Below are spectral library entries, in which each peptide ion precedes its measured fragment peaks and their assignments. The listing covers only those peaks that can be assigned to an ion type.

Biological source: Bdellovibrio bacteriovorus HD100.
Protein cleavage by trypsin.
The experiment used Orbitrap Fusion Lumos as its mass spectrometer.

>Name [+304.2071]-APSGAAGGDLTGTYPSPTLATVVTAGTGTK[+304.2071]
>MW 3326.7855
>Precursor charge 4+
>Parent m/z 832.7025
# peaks
(1342.691 11) [b13-H2O]
(1309.759 10) [y11]
(1291.748 7) [y11-H2O]
(1238.724 12) [y10]
(1137.677 10) [y9]
(1101.581 27) [b10]
(1038.610 39) [y8]
(1020.594 17) [y8-H2O]
(988.498 100) [b9]
(939.541 43) [y7]
(921.531 24) [y7-H2O]
(903.018 9) [y16²⁺]
(894.008 8) [y16-H2O²⁺]
(873.468 14) [b8]
(838.492 30) [y6]
(820.486 14) [y6-H2O]
(816.453 18) [b7]
(802.470 10) [y14-NH3²⁺]
(767.457 82) [y5]
(759.430 59) [b6]
(731.434 8) [a6]
(710.433 23) [y4]
(688.393 78) [b5]
(617.357 29) [b4]
(609.388 57) [y3]
(567.310 22) [int(PSPTLA)]
(560.337 18) [b3]
(552.366 40) [y2]
(496.275 11) [int(PSPTL)]
(451.319 49) [y1]
(383.228 14) [int(PTLA)]
(383.192 12) [int(PSPT)]
(376.251 59) [b1]
(305.213 10) [intact tag]
(301.114 22) [int(AGGD)]
(242.113 6) [int(PSG)]
(136.076 21) [Y immonium]
END
Certainty: high